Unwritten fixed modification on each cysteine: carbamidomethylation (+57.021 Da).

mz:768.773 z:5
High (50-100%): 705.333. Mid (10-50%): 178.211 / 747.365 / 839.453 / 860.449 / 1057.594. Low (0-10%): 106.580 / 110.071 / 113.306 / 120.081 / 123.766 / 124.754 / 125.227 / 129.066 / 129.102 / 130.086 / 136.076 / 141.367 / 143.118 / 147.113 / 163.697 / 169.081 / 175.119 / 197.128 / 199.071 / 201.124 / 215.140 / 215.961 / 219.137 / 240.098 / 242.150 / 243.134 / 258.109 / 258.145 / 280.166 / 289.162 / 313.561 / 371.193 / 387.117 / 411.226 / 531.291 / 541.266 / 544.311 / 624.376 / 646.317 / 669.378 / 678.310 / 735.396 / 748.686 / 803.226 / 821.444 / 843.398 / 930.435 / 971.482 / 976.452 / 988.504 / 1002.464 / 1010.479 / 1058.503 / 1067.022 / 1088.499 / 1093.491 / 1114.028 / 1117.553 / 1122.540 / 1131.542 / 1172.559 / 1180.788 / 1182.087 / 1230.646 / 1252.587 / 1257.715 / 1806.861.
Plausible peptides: none found
Neutral mass: 3838.829 Da

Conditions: The sample originates from Borreliella burgdorferi. The sample: run type: fraction series; strain: B31-5A4; extract: total proteome, high pH reversed-phase fractionation; fraction: fraction 14.